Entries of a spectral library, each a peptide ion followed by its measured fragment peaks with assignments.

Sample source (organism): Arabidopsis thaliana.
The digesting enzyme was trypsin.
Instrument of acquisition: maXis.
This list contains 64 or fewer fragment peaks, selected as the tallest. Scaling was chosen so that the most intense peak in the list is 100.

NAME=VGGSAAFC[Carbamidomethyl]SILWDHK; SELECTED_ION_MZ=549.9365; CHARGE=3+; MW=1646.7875
215.1413   6
227.1012   9
240.1336   7
243.1343   6
244.1651   7
245.1217   6
253.0919   6
266.1587   15 (y2-H2O)
268.1264   9
272.1103   6
284.1678   24 (y2)
286.1400   20
295.1917   6
299.1349   6
307.1443   7
326.1441   11
327.1284   6
331.2328   5
344.1534   11
352.1915   16
371.1981   8
399.1996   14 (y3)
399.2326   8
408.7336   6
414.1928   8
416.2594   12
420.2229   8
425.2089   7 (b6-H2O)
427.2172   7
429.7274   6
449.2357   7
449.7429   6 (y7++)
470.2386   9
470.2485   6
489.2729   7
507.2567   19
509.2028   8
527.2955   7
533.3176   12
545.3009   6
547.3090   16
548.2673   6
556.3470   6
567.2673   10 (y4-H2O)
585.2723   11 (y4)
591.3391   6
606.3212   7
614.3488   6
636.3089   7
642.3528   26
668.4314   6
698.3683   15 (y5)
703.3757   100
749.3936   8
769.4216   5
787.4247   6
816.4600   16
826.4403   9
872.4582   7
890.4714   10
894.4909   8
898.4785   22 (y7)
1058.5078   20 (y8)
1205.5798   10 (y9)
Probability correct: 99%